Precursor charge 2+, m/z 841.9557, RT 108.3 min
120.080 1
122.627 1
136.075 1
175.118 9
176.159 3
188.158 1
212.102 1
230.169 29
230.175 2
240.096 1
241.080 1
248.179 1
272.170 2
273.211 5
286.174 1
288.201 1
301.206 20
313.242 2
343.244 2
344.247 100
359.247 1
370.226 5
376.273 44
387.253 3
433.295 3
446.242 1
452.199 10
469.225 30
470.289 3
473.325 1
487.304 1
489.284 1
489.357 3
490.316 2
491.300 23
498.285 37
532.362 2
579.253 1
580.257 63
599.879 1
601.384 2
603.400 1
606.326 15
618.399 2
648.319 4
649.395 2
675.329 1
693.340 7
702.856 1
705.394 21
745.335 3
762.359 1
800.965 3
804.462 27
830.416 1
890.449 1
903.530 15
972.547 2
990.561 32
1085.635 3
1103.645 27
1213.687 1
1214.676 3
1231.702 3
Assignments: 230.17 [intact tag]; 273.21 [a1]; 286.17 [internal-SVV]; 301.21 [b1]; 359.25 [y1-NH3]; 376.27 [y1]; 452.20 [b2]; 491.30 [y2]; 580.26 [b3]; 606.33 [y3]; 675.33 [b4-H2O]; 693.34 [b4]; 705.39 [y4]; 762.36 [b5-H2O]; 804.46 [y5]; 903.53 [y6]; 972.55 [y7-H2O]; 990.56 [y7]; 1085.64 [y8-H2O]; 1103.65 [y8]; 1213.69 [y9-H2O]; 1214.68 [y9-NH3]; 1231.70 [y9]
Peptide call: (+229.16)-AC(+47.98)QLSVVVDDK(+229.16) (prob. 0.90)
Molecular formula: C65[13C]8H125N15[15N]2O25S; Share of listed intensity explained: 59%; Cleavages seen: 10 of 10; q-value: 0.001; Protein match: DNA (cytosine-5)-methyltransferase 1 (DNMT1, P26358); Protein positions: 1338-1348; Species: Homo sapiens; Precursor neutral mass: 1681.897 Da; Order not shown by the fragments: none

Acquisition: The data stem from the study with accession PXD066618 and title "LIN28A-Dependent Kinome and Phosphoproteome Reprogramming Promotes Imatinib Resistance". Organism: Homo sapiens. Sample details: material: cells; medium: IMDM with GlutaMAX and 10% fetal bovine serum; extract: pSer/pThr phosphopeptides (Ti4+-IMAC). Cleavage enzyme: trypsin. Spectra were recorded on Q Exactive Plus using HCD fragmentation.